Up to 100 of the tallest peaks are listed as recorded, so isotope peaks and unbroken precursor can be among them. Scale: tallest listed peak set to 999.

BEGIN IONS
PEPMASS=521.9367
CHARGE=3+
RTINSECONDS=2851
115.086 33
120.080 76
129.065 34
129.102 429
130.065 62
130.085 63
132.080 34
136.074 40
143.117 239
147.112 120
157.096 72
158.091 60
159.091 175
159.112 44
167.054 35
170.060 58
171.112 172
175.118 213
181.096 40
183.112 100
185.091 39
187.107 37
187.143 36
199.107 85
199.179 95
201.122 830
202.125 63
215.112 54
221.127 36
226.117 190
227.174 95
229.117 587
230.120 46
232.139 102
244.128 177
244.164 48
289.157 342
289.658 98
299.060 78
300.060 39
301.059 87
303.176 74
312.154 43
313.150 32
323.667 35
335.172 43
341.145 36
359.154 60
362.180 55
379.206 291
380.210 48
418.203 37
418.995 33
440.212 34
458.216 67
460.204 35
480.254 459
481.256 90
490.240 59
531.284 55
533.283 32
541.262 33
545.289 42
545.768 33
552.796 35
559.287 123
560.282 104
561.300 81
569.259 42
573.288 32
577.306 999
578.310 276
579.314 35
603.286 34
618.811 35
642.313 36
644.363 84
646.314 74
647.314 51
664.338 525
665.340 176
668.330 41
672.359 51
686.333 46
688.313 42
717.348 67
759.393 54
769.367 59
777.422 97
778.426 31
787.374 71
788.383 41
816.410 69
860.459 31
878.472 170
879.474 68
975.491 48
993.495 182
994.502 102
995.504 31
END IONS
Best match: VEVDKDTLSPTFGR
Chance of being right: 99%
Other candidates: none
Elemental formula: C68H110N18O24; Precursor error: -3.7 ppm; Backbone bonds with an ion: 12 of 13; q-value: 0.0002; Observed mass: 1562.788 Da; Residues the ladder does not order: V1-E2
Assignments: y1 175.118, y2 232.139, y3 379.206, y4 480.254, y5 577.306, y5++ 289.157, y6 664.338, y7 777.422, y8 878.472, y9 993.495, y10++ 561.300, y11++ 618.811, b2 229.117, b6 686.333, b7 787.374, y1-NH3 158.091, y2-NH3 215.112, y3-NH3 362.180, y5-NH3 560.282, y6-H2O++ 323.667, y8-H2O 860.459, y9-H2O 975.491, b7-H2O 769.367, a2 201.122, int(SP-CO) 157.096, int(PT-CO) 171.112, int(PT-H2O) 181.096, int(SP) 185.091, int(PT) 199.107, int(DK) 244.128, int(DKD) 359.154, int(DKDT) 460.204, imm. F 120.080, a2 iso1 202.125, b2 iso1 230.120, y5++ iso1 289.658, y3 iso1 380.210, y4 iso1 481.256, y5 iso1 578.310, y5 iso2 579.314, y6 iso1 665.340, y7 iso1 778.426, b7 iso1 788.383, y8 iso1 879.474, y9 iso1 994.502, y9 iso2 995.504

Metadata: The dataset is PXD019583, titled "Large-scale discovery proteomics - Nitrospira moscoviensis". The biological material was derived from Nitrospira moscoviensis. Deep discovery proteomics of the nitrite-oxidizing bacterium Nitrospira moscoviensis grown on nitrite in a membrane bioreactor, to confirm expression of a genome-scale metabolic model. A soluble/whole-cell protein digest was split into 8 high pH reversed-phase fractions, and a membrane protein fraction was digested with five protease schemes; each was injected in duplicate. Recorded for this sample: run type: fraction series; strain: M-1; genome: NZ_CP011801.1; material: cells; medium: NOB mineral salts medium with nitrite; setting: membrane bioreactor, steady state; extract: soluble protein fraction, high pH reversed-phase fractionated; fraction: high pH fraction 3. Proteins were digested with trypsin. Mass spectrometer used: Q Exactive.